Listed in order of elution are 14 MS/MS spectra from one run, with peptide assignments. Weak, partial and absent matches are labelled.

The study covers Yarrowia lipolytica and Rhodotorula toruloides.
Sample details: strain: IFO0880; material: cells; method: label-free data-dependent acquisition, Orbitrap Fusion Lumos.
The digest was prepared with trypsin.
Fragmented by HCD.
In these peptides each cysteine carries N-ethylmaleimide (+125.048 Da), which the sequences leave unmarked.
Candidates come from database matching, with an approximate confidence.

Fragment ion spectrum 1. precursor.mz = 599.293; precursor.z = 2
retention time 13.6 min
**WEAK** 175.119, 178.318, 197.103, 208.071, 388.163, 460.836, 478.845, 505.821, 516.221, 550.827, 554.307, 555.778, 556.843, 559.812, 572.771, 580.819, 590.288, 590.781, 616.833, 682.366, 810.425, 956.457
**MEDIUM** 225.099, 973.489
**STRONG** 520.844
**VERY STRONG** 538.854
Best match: SHYQQELHR (confidence 0.95)
Monoisotopic mass: 1196.5687 Da | Intensity explained: 27% | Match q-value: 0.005
Marked peaks:
  973.489 y7
  225.099 b2
  810.425 y6
  555.778 y8(2+)
  388.163 b3
  175.119 y1
  682.366 y5
  590.781 precursor-NH3(2+)
  197.103 a2
  590.288 precursor-H2O(2+)
  516.221 b4
  956.457 y7-NH3
  554.307 y4

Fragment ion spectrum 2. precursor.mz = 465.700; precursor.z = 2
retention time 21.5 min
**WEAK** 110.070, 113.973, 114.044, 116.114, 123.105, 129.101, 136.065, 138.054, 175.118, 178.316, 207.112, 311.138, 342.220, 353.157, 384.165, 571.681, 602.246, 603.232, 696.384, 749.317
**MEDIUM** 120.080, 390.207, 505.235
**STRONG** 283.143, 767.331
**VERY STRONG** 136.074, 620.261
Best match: none found

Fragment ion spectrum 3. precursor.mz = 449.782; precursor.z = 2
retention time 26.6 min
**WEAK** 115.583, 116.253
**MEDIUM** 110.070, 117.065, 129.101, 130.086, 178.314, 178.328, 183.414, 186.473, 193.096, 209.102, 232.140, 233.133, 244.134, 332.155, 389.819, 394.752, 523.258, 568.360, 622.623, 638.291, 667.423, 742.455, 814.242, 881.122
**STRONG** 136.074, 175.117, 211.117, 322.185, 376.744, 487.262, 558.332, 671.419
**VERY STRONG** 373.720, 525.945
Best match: ARLGAVVGR (confidence 0.90)
Monoisotopic mass: 897.5508 Da | Intensity explained: 21% | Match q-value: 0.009
Marked peaks:
  671.419 y7
  558.332 y6
  211.117 b2-NH3
  175.117 y1
  667.423 b7
  568.360 b6
  232.140 y2

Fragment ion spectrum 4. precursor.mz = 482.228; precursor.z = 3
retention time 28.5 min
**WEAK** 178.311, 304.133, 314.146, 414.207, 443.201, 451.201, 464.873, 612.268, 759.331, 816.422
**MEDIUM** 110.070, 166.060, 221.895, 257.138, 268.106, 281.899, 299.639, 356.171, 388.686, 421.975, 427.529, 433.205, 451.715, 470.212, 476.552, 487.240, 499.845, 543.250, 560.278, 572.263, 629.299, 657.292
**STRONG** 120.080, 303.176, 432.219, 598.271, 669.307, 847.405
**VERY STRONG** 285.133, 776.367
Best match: not identified

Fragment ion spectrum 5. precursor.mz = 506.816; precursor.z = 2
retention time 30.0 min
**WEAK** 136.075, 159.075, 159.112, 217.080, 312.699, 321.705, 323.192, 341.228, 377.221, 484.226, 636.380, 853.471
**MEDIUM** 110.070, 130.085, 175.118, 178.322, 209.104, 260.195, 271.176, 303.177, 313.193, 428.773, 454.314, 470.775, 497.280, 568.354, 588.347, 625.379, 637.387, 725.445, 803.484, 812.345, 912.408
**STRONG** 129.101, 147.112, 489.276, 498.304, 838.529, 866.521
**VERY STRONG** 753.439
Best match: RALLNGQIK (confidence 0.95)
Monoisotopic mass: 1011.6189 Da | Intensity explained: 61% | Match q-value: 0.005
Marked peaks:
  753.439 b7
  147.112 y1
  866.521 b8
  498.304 precursor-NH3(2+)
  838.529 a8
  129.101 y1-H2O
  260.195 y2
  130.085 y1-NH3
  428.773 y8(2+)
  625.379 b6
  454.314 b4
  568.354 b5
  313.193 b6(2+)
  725.445 a7
  377.221 b7(2+)
  341.228 b3

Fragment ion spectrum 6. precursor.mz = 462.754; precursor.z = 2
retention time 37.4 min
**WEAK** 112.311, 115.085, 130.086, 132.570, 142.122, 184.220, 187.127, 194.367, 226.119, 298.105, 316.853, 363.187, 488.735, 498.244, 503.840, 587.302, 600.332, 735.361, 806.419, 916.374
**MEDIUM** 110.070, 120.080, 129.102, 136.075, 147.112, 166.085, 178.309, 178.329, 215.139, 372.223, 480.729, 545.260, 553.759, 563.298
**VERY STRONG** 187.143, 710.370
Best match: TIFVTSEK (confidence 0.65)
Marked peaks:
  710.370 y6
  187.143 a2
  120.080 Imm-F
  563.298 y5
  129.102 y1-H2O
  215.139 b2
  147.112 y1
  806.419 y7-NH3
  363.187 y3
  130.086 y1-NH3

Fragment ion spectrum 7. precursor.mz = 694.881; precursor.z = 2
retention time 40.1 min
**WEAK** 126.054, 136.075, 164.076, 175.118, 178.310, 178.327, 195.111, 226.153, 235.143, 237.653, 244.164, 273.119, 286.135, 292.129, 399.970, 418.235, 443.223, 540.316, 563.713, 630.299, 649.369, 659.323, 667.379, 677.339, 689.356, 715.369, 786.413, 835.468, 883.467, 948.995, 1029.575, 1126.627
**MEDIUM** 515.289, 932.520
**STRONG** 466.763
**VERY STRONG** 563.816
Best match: YVPPPPAPSAPAPK (confidence 0.90)
Monoisotopic mass: 1387.7500 Da | Intensity explained: 83% | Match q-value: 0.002
Marked peaks:
  563.816 y12(2+)
  466.763 y10(2+)
  515.289 y11(2+)
  932.520 y10
  1029.575 y11
  1126.627 y12
  244.164 y2
  835.468 y9
  235.143 a2
  195.111 int(PP)
  418.235 y9(2+)
  136.075 Imm-Y
  667.379 y7
  649.369 y7-H2O
  226.153 y2-H2O

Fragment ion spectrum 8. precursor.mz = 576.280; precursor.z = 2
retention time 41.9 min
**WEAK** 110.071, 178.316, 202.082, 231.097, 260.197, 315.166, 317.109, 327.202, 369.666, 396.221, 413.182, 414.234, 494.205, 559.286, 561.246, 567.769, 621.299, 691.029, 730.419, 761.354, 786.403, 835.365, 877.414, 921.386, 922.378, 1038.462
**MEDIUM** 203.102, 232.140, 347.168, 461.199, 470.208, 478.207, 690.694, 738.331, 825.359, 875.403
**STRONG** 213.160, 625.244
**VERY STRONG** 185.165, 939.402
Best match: unknown

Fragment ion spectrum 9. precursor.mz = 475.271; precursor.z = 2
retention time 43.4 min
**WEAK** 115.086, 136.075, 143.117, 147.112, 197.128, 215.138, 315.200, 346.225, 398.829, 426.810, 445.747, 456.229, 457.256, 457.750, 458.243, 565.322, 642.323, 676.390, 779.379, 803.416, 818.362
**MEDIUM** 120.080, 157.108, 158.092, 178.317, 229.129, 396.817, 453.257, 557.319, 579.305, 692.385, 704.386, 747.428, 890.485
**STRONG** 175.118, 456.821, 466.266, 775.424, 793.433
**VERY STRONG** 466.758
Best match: RTIWFAR (confidence 0.95)
Monoisotopic mass: 948.5294 Da | Intensity explained: 64% | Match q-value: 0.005
Marked peaks:
  466.758 precursor-NH3(2+)
  175.118 y1
  793.433 y6
  466.266 precursor-H2O(2+)
  775.424 b6
  704.386 b5
  747.428 a6
  692.385 y5
  158.092 y1-NH3
  120.080 Imm-F
  557.319 b4
  579.305 y4
  229.129 y2-NH3
  157.108 y1-H2O
  676.390 a5
  197.128 int(TI-H2O)
  215.138 int(TI)

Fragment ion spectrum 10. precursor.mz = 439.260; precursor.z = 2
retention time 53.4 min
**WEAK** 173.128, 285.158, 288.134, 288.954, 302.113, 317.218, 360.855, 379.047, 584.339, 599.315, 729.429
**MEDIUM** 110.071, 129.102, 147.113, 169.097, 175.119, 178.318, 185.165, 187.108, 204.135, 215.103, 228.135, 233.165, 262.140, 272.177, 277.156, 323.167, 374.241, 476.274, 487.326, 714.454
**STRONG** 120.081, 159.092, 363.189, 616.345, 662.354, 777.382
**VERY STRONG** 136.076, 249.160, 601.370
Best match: YLNIGLGK (confidence 0.99)
Monoisotopic mass: 876.5069 Da | Intensity explained: 48% | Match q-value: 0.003
Marked peaks:
  136.076 Imm-Y
  601.370 y6
  249.160 a2
  714.454 y7
  187.108 y2-NH3
  374.241 y4
  277.156 b2
  147.113 y1
  487.326 y5
  129.102 y1-H2O
  204.135 y2
  228.135 int(LN)
  584.339 y6-NH3
  285.158 int(NIG)
  317.218 y3

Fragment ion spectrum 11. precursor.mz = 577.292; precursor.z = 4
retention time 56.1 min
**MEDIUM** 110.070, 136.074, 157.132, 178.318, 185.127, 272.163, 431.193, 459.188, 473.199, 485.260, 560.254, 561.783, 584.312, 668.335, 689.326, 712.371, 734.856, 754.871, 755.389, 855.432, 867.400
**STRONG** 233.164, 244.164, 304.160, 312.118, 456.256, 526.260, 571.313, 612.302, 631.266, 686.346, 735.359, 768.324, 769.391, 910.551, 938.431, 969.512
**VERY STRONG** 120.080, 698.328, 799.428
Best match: unidentified

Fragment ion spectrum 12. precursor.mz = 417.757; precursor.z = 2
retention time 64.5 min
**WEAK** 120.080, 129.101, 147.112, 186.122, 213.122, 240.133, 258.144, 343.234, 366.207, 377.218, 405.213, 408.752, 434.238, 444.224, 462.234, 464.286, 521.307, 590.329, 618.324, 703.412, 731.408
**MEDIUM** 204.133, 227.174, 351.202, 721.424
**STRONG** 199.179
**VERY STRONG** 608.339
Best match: LLSGLFGK (confidence 0.99)
Monoisotopic mass: 833.5011 Da | Intensity explained: 95% | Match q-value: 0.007
Marked peaks:
  608.339 y6
  199.179 a2
  721.424 y7
  351.202 y3
  204.133 y2
  227.174 b2
  258.144 int(LSG)
  521.307 y5
  703.412 y7-H2O
  120.080 Imm-F
  129.101 y1-H2O
  464.286 y4
  590.329 y6-H2O
  147.112 y1
  408.752 precursor-H2O(2+)
  186.122 y2-H2O
  405.213 int(SGLF)
  240.133 int(LSG-H2O)

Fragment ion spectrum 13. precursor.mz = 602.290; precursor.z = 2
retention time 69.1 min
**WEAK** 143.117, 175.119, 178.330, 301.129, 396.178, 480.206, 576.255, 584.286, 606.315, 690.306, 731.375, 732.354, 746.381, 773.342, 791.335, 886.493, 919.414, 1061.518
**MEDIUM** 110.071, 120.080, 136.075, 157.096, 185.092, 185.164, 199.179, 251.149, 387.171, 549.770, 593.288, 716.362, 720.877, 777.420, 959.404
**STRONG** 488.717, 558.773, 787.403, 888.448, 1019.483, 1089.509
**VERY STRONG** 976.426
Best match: SPMTALDCLK (confidence 0.95)
Monoisotopic mass: 1202.5675 Da | Intensity explained: 33% | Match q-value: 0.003
Marked peaks:
  888.448 y7
  1019.483 y8
  558.773 y9(2+)
  787.403 y6
  716.362 y5
  157.096 a2
  185.092 b2
  593.288 precursor-H2O(2+)
  549.770 y9-H2O(2+)

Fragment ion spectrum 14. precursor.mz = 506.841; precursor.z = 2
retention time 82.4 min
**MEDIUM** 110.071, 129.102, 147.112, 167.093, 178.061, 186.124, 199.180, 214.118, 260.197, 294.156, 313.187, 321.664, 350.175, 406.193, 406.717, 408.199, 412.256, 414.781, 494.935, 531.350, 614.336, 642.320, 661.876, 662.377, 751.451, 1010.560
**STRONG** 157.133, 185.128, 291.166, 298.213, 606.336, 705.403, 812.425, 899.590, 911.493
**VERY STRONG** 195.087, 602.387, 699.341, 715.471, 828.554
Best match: LALLASLALK (confidence 0.98)
Monoisotopic mass: 1011.6692 Da | Intensity explained: 42% | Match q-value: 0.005
Marked peaks:
  828.554 y8
  602.387 y6
  715.471 y7
  185.128 b2
  157.133 a2
  298.213 b3
  899.590 y9
  531.350 y5
  147.112 y1
  129.102 y1-H2O
  414.781 y8(2+)
  260.197 y2
Probably co-isolated: GHVNVVVIGHVDSGK (3+), giving b2 195.087, y3 291.166, b3 294.156, y4 406.193, b4 408.199, b6 606.336, y6 642.320, y7 699.341, b7 705.403, y8 812.425, y9 911.493, y10 1010.560